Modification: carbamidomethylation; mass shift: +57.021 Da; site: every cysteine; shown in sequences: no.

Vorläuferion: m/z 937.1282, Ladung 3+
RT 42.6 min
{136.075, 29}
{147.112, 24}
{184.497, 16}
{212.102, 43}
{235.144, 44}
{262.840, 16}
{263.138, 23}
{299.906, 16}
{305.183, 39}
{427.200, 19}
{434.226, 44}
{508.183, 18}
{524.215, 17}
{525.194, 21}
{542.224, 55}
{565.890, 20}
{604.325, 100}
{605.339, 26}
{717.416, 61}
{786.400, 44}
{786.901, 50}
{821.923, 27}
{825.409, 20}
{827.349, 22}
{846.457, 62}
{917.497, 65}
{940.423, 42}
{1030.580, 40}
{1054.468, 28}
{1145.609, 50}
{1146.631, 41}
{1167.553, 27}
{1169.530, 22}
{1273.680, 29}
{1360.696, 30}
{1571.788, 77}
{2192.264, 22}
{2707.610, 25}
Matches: {"YVFADCAINIAPNSQDLAEIGIESAK": "almost certain"}
PTMs: only the fixed ones; Formula: C123H193N31O42S; Calculated monoisotopic mass: 2808.3640 Da; Precursor error: -0.4 ppm; Cleavages seen: 17 of 25; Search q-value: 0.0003; Measured neutral mass: 2808.363 Da
Labelled peaks: 147.112 y1 +K, 305.183 y3 +SA, 434.226 y4 +E, 604.325 y6 +GI, 717.416 y7 +I, 846.457 y8 +E, 917.497 y9 +A, 1030.580 y10 +L, 1145.609 y11 +D, 1273.680 y12 +Q, 1360.696 y13 +S, 1571.788 y15 +PN, 786.400 y15^2, 821.923 y16^2 +A, 263.138 b2 +YV, 827.349 b7, 940.423 b8 +I, 1054.468 b9 +N, 1167.553 b10 +I, 235.144 a2, 212.102 internal-PN, 542.224 internal-PNSQD, 136.075 immonium Y, 786.901 y15^2 13C

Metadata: The enzyme used for digestion was trypsin. Acquisition details: instrument Q Exactive HF, fragmentation HCD.